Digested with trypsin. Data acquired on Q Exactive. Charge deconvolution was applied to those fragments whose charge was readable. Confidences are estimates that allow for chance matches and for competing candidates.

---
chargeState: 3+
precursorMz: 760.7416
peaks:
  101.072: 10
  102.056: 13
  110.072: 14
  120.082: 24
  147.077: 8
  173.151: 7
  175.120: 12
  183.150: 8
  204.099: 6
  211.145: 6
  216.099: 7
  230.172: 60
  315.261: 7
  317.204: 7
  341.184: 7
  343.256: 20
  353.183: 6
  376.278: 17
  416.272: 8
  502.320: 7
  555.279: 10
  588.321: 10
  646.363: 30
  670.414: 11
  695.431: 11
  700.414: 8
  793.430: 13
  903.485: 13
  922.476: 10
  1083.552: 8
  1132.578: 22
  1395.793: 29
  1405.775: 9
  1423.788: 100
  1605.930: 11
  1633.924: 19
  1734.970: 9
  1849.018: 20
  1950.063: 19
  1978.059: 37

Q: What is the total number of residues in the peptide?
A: Length: 18 residues.

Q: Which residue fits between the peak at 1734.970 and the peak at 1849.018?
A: Observed 114.048, residue mass 114.043, matched to asparagine (N).

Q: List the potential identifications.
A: {"(tmt)-SVTEFESGK(tmt)PLTNEVGAG": 0.99}

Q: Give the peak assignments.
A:
147.077  y2
204.099  y3
317.204  b1
416.272  b2
646.363  b4
793.430  b5
922.476  b6
1423.788  b9
1633.924  b11
1734.970  b12
1849.018  b13
1978.059  b14
1405.775  b9-H2O
1395.793  a9
1605.930  a11
1950.063  a14
183.150  PL-CO internal
211.145  PL internal
216.099  TN internal
502.320  SGK(tmt) internal
555.279  PLTNE internal
102.056  imm(E)
120.082  imm(F)
230.172  intact tag

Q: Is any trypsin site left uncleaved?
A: None present.

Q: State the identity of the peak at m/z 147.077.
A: The ion y2 gives the peak at m/z 147.077; it corresponds to the last 2 residues (AG), charge 1+.

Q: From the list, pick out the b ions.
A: b1, b2, b4, b5, b6, b9, b11, b12, b13 and b14.